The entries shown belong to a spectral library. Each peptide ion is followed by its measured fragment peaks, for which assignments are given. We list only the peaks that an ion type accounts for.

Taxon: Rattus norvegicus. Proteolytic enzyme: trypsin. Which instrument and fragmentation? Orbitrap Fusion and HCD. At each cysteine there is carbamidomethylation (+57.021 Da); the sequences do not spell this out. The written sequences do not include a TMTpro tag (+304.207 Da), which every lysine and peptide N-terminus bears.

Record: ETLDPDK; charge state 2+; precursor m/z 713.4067
992.56 4 "y6"
975.49 9 "b6"
891.51 3 "y5"
778.43 9 "y4"
763.41 78 "b4"
745.41 3 "b4-H2O"
704.40 4 "precursor-H2O²⁺"
663.40 100 "y3"
648.39 10 "b3"
620.39 4 "a3"
535.30 12 "b2"
451.32 55 "y1"
434.26 29 "b1"
406.26 7 "a1"
305.21 24 "intact tag"
Probability: 0.95

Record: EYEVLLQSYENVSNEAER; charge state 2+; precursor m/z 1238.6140
1750.85 11 "y15"
1651.78 15 "y14"
1538.70 17 "y13"
1425.62 10 "y12"
1408.59 13 "y12-NH3"
1297.56 20 "y11"
1051.60 9 "b6"
938.52 52 "b5"
918.42 19 "y8"
901.40 10 "y8-NH3"
825.43 72 "b4"
797.44 14 "a4"
726.36 100 "b3"
705.31 12 "y6"
698.37 29 "a3"
618.28 7 "y5"
601.26 9 "y5-NH3"
597.32 34 "b2"
569.32 7 "a2"
504.25 7 "y4"
434.26 66 "b1"
406.26 28 "a1"
375.20 25 "y3"
305.21 20 "intact tag"
293.11 7 "internal-YE"
175.12 21 "y1"
136.08 18 "immonium Y"
Probability: 0.99

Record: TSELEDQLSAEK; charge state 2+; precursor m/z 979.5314
1108.55 20 "b7+i"
1107.55 15 "b7"
1095.60 8 "y7+i"
1094.60 8 "y7"
864.46 13 "b5"
851.52 7 "y5"
738.43 23 "y4"
735.42 11 "b4"
651.40 17 "y3"
622.34 29 "b3"
594.34 6 "a3"
580.36 24 "y2"
562.35 9 "y2-H2O"
493.29 9 "b2"
451.32 100 "y1"
406.26 36 "b1"
305.21 61 "intact tag"
Probability: 0.99

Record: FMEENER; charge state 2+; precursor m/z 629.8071
955.45 10 "b5"
841.41 15 "b4"
813.41 4 "a4"
807.33 17 "y6"
712.37 28 "b3"
684.37 7 "a3"
676.29 7 "y5"
583.32 25 "b2"
555.33 6 "a2"
547.25 49 "y4"
529.24 6 "y4-H2O"
452.28 56 "b1"
424.29 21 "a1"
418.20 54 "y3"
401.18 26 "y3-NH3"
390.13 10 "internal-MEE"
305.21 29 "intact tag"
304.16 12 "y2"
287.14 7 "y2-NH3"
286.15 4 "y2-H2O"
261.09 15 "internal-ME"
259.09 5 "internal-EE"
244.09 15 "internal-EN"
241.08 7 "internal-EE-H2O"
233.10 5 "internal-ME-CO"
226.08 15 "internal-EN-H2O"
175.12 100 "y1"
158.09 25 "y1-NH3"
157.11 5 "y1-H2O"
120.08 13 "immonium F"
Probability: 0.99